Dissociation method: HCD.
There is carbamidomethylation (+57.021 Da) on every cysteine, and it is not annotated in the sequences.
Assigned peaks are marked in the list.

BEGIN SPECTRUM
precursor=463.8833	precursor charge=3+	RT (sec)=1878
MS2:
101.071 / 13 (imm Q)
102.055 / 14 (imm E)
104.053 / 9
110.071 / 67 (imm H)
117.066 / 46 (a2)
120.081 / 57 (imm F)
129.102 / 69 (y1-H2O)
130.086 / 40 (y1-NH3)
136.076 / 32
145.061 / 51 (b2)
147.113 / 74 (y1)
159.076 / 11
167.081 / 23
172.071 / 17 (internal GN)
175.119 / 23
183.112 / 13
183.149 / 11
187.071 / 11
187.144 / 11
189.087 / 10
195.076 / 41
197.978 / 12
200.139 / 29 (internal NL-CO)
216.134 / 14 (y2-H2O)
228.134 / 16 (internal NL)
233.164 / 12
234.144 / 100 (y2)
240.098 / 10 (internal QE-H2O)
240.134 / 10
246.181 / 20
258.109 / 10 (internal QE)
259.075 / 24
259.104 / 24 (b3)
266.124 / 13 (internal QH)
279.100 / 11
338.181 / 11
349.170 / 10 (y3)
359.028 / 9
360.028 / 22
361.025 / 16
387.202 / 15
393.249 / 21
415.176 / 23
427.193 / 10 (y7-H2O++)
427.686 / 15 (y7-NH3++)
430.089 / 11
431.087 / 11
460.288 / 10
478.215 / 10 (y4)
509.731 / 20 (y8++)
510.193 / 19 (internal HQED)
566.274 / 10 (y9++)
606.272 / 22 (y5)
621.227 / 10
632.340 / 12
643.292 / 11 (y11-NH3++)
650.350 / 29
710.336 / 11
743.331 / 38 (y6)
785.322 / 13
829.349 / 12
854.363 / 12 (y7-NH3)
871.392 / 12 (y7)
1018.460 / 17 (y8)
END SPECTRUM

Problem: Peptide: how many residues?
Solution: It contains 12 residues.

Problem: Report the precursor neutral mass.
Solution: Applying (m/z − 1.00728) × 3 yields 1388.628 Da.

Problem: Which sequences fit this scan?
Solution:
- SGNLFQHQEDSK (prob. 99%)

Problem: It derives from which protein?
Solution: Protein Niban 2 (NIBAN2, Q96TA1), residues 72 to 83.

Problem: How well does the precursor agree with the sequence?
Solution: Theoretical m/z 463.8846; mass error -2.9 ppm.